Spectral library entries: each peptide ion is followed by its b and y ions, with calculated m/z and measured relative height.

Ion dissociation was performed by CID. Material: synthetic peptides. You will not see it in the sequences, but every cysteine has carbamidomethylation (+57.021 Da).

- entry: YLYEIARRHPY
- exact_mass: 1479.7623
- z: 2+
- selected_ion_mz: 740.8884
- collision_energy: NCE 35
m/z  height  assignment
277.1547  70  b2
279.1339  260  y2
416.1928  60  y3
440.2180  30  b3
455.2451  20  b7++
456.7617  240  y7++
521.2831  30  y8++
533.2957  100  b8++
569.2606  50  b4
572.2939  170  y4
601.8251  360  b9++
602.8147  90  y9++
650.3515  240  b10++
659.3568  999  y10++
682.3447  60  b5
728.3951  20  y5
753.3818  20  b6
799.4322  20  y6
909.4828  140  b7
912.5162  50  y7
1041.5588  10  y8
1065.5840  250  b8
1202.6429  20  b9
1204.6222  20  y9

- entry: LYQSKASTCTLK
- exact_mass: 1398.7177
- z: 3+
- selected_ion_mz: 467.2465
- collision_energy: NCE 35
m/z  height  assignment
277.1547  170  b2
346.1923  30  b6++
389.7083  10  b7++
405.2133  30  b3
454.7471  20  y8++
498.2632  170  y9++
521.2752  20  y4
562.2924  999  y10++
570.7713  20  b10++
620.3402  10  b5
622.3229  40  y5
627.3134  10  b11++
643.8241  310  y11++
709.3549  20  y6
780.3920  10  y7

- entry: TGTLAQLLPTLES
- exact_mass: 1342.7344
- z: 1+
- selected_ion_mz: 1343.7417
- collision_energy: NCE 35
m/z  height  assignment
546.2770  219  y5
572.3038  27  b6
659.3610  301  y6
685.3879  150  b7
772.4451  82  y7
798.4720  958  b8
895.5247  41  b9
900.5037  68  y8
971.5408  55  y9
996.5724  192  b10
1109.6565  520  b11
1185.6725  14  y11
1238.6991  999  b12

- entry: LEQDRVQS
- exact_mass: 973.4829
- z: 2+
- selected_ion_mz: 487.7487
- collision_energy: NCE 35
m/z  height  assignment
234.1084  100  y2
243.1339  260  b2
321.6639  20  b5++
333.1768  30  y3
366.6854  240  y6++
371.1925  130  b3
431.2067  220  y7++
435.2274  999  b7++
604.3049  140  y5
642.3206  70  b5
732.3635  559  y6
741.3890  280  b6
861.4061  20  y7
869.4476  40  b7

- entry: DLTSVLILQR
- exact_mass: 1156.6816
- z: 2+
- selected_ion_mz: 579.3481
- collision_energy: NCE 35
m/z  height  assignment
175.1190  70  y1
229.1183  70  b2
303.1775  420  y2
330.1660  90  b3
416.2616  579  y3
417.1980  140  b4
465.2926  180  y8++
516.2664  310  b5
529.3456  549  y4
629.3505  360  b6
642.4297  999  y5
741.4981  140  y6
742.4345  410  b7
828.5302  230  y7
855.5186  390  b8
929.5778  210  y8
983.5771  140  b9

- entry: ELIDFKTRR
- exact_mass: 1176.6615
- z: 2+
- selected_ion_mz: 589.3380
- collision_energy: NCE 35
m/z  height  assignment
175.1190  60  y1
243.1339  40  b2
280.6850  10  y4++
331.2201  10  y2
354.2192  999  y5++
356.2180  10  b3
411.7327  60  y6++
432.2677  50  y3
468.2747  60  y7++
471.2449  40  b4
502.2822  30  b8++
524.8167  320  y8++
560.3627  30  y4
707.4311  120  y5
822.4581  20  y6
1003.5571  120  b8

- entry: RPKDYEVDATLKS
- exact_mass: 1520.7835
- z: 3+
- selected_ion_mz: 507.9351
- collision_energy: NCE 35
m/z  height  assignment
234.1448  133  y2
254.1611  200  b2
260.1605  67  y5++
330.6768  67  b5++
347.2289  67  y3
382.2561  67  b3
395.1981  200  b6++
431.7295  266  y8++
444.7323  599  b7++
448.2766  133  y4
497.2831  400  b4
502.2458  666  b8++
519.3137  200  y5
537.7643  266  b9++
570.7746  133  y10++
588.2882  666  b10++
634.3406  733  y6
644.8303  999  b11++
660.3464  133  b5
708.8777  133  b12++
733.4091  266  y7
789.3890  200  b6
888.4574  67  b7

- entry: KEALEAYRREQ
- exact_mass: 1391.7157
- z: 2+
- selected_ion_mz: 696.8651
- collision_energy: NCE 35
m/z  height  assignment
258.1448  30  b2
329.1819  10  b3
403.2082  10  b7++
411.7145  61  y6++
432.2201  61  y3
442.2660  20  b4
476.2358  20  y7++
481.2587  20  b8++
532.7778  20  y8++
559.3093  232  b9++
568.2964  999  y9++
571.3086  91  b5
588.3212  20  y4
623.8306  767  b10++
632.8177  979  y10++
751.3846  10  y5
805.4091  121  b7
822.4217  161  y6
951.4643  20  y7
961.5101  50  b8
1135.5854  20  y9
1246.6538  10  b10
1264.6281  10  y10

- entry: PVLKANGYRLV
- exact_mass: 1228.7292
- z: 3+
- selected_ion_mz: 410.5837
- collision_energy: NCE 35
m/z  height  assignment
118.0863  20  y1
197.1284  70  b2
231.1703  70  y2
310.2125  20  b3
312.1974  10  b6++
340.7081  10  b7++
361.2032  30  y6++
387.2714  100  y3
396.7218  20  y7++
460.7693  90  y8++
500.2903  20  b9++
509.3446  110  b5
517.3113  999  y9++
550.3348  40  y4
556.8324  20  b10++
566.8455  320  y10++
607.3562  70  y5
721.3992  30  y6
792.4363  70  y7